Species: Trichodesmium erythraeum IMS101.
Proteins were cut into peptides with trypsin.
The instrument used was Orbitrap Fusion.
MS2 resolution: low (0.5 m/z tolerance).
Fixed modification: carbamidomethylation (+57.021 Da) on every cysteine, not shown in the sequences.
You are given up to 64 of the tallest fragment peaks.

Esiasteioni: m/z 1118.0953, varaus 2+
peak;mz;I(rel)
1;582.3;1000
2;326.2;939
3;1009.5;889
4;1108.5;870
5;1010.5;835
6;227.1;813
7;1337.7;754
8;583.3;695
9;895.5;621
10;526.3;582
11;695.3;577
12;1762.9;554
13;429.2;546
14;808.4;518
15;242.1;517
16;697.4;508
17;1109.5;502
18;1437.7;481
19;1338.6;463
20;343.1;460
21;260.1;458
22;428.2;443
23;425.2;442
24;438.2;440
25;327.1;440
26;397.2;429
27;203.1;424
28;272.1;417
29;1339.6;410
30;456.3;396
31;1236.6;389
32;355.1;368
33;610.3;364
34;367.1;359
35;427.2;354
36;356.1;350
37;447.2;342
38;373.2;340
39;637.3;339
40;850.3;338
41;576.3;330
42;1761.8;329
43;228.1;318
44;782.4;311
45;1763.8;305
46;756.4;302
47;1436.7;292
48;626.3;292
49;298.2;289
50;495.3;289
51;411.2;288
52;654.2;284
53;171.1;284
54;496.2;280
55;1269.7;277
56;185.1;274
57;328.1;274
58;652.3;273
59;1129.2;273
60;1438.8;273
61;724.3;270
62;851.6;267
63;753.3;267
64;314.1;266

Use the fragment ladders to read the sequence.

The precursor, m/z 1118.0953 with charge state 2+, has neutral mass 2234.176 Da.

y series, C-terminal end first, starting from the mass of water plus a proton (19.018):
y 367.1: +348.1 = an unresolved gap
y 495.3: +128.2 = K/Q
y 582.3: +87.0 = S
y 695.3: +113.0 = L/I
y 808.4: +113.1 = L/I
y 895.5: +87.1 = S
y 1009.5: +114.0 = N
y 1108.5: +99.0 = V
y 1236.6: +128.1 = K/Q
y 1337.7: +101.1 = T
y 1436.7: +99.0 = V
y 1761.8: +325.1 = an unresolved gap
How far from the last y ion to MH+? 473.4 = an unresolved gap

Reading from the N-terminal end, the b series starts at a proton (1.007):
b2 203.1: +202.1 = tentatively A + M, or D + S, or T + T, order unknown
b3 260.1: +57.0 = G
b4 373.2: +113.1 = L/I

Joining the ladders at b 373.2 and y 1761.8: 101.2 = T

These singly charged ions give only part of the sequence: <202.1>GLT<325.1>VT(K/Q)VNSLLS(K/Q)<348.1>. Any L could be I.

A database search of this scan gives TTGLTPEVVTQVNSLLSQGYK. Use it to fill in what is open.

202.1 Da is TT, whose residues add up to 202.095.
325.1 Da is PEV, whose residues add up to 325.164.
348.1 Da is GYK, whose residues add up to 348.180.
Total: 2234.179 Da calculated, 2234.176 Da from the precursor.

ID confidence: 99%
Explained peaks: 582.3 -> y5+ | 1009.5 -> y9+ | 1108.5 -> y10+ | 1337.7 -> y12+ | 895.5 -> y8+ | 695.3 -> y6+ | 808.4 -> y7+ | 242.1 -> b3-H2O+ | 1338.6 -> y12+ M+1 | 260.1 -> b3+ | 203.1 -> b2+ | 456.3 -> b5-H2O+ | 1236.6 -> y11+ | 355.1 -> b4-H2O+ | 367.1 -> y3+ | 373.2 -> b4+ | 1761.8 -> y16+ | 1436.7 -> y13+ | 495.3 -> y4+ | 185.1 -> b2-H2O+